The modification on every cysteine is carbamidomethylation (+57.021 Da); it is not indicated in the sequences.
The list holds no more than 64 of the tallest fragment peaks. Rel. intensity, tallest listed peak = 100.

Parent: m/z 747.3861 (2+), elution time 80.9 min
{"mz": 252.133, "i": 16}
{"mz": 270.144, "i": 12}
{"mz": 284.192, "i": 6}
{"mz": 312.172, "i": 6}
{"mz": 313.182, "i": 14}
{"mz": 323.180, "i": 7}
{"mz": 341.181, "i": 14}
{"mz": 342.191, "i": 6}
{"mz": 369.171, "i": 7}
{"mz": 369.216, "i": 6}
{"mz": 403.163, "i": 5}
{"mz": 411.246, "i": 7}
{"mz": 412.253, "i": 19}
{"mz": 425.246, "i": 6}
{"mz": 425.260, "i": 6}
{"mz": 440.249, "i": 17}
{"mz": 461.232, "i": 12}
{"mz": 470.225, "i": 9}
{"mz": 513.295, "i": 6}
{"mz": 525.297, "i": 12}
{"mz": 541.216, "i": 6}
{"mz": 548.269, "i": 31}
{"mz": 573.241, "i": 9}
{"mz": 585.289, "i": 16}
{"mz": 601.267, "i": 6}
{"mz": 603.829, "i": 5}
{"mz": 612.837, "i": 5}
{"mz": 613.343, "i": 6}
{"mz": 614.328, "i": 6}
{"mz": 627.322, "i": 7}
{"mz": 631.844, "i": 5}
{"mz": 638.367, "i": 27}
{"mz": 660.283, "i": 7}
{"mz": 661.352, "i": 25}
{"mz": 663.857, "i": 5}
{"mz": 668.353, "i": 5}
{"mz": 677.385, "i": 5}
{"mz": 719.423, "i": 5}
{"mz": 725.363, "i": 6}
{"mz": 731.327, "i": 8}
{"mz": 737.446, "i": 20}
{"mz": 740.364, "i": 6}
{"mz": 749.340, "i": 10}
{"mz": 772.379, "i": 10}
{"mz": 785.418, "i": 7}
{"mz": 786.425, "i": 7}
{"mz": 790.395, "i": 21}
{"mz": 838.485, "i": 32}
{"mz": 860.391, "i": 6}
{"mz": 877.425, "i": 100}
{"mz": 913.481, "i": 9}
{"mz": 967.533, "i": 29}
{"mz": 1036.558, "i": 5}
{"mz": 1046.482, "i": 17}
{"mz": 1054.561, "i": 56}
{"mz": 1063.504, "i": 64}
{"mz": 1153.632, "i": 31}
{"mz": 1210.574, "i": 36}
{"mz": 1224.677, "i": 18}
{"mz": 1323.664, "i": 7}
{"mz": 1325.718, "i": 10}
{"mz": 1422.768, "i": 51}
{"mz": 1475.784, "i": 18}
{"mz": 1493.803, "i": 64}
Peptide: GLLFWSEISNEAK
Probability: 99%
Alternative assignments: n/a
Modifications: none; Calculated mass: 1492.7562 Da; Share of listed intensity explained: 33%; Measured neutral mass: 1492.758 Da; Stretches of unproven order: G1-L2, N10-K13
What each peak is:
{"mz": 252.133, "i": 16} unassigned
{"mz": 270.144, "i": 12} unassigned
{"mz": 284.192, "i": 6} unassigned
{"mz": 312.172, "i": 6} unassigned
{"mz": 313.182, "i": 14} unassigned
{"mz": 323.180, "i": 7} unassigned
{"mz": 341.181, "i": 14} unassigned
{"mz": 342.191, "i": 6} unassigned
{"mz": 369.171, "i": 7} unassigned
{"mz": 369.216, "i": 6} unassigned
{"mz": 403.163, "i": 5} int(WSE)
{"mz": 411.246, "i": 7} unassigned
{"mz": 412.253, "i": 19} unassigned
{"mz": 425.246, "i": 6} unassigned
{"mz": 425.260, "i": 6} unassigned
{"mz": 440.249, "i": 17} unassigned
{"mz": 461.232, "i": 12} y4
{"mz": 470.225, "i": 9} unassigned
{"mz": 513.295, "i": 6} unassigned
{"mz": 525.297, "i": 12} unassigned
{"mz": 541.216, "i": 6} unassigned
{"mz": 548.269, "i": 31} y5
{"mz": 573.241, "i": 9} unassigned
{"mz": 585.289, "i": 16} unassigned
{"mz": 601.267, "i": 6} unassigned
{"mz": 603.829, "i": 5} unassigned
{"mz": 612.837, "i": 5} unassigned
{"mz": 613.343, "i": 6} unassigned
{"mz": 614.328, "i": 6} unassigned
{"mz": 627.322, "i": 7} unassigned
{"mz": 631.844, "i": 5} unassigned
{"mz": 638.367, "i": 27} unassigned
{"mz": 660.283, "i": 7} unassigned
{"mz": 661.352, "i": 25} y6
{"mz": 663.857, "i": 5} unassigned
{"mz": 668.353, "i": 5} unassigned
{"mz": 677.385, "i": 5} unassigned
{"mz": 719.423, "i": 5} unassigned
{"mz": 725.363, "i": 6} unassigned
{"mz": 731.327, "i": 8} unassigned
{"mz": 737.446, "i": 20} unassigned
{"mz": 740.364, "i": 6} unassigned
{"mz": 749.340, "i": 10} unassigned
{"mz": 772.379, "i": 10} y7-H2O
{"mz": 785.418, "i": 7} unassigned
{"mz": 786.425, "i": 7} unassigned
{"mz": 790.395, "i": 21} y7
{"mz": 838.485, "i": 32} unassigned
{"mz": 860.391, "i": 6} y8-NH3
{"mz": 877.425, "i": 100} y8
{"mz": 913.481, "i": 9} unassigned
{"mz": 967.533, "i": 29} unassigned
{"mz": 1036.558, "i": 5} unassigned
{"mz": 1046.482, "i": 17} y9-NH3
{"mz": 1054.561, "i": 56} unassigned
{"mz": 1063.504, "i": 64} y9
{"mz": 1153.632, "i": 31} unassigned
{"mz": 1210.574, "i": 36} y10
{"mz": 1224.677, "i": 18} unassigned
{"mz": 1323.664, "i": 7} y11
{"mz": 1325.718, "i": 10} unassigned
{"mz": 1422.768, "i": 51} unassigned
{"mz": 1475.784, "i": 18} unassigned
{"mz": 1493.803, "i": 64} unassigned

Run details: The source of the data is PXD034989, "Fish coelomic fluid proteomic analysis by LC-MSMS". Proteins were proteolysed with trypsin. What were the spectra measured on? timsTOF Pro.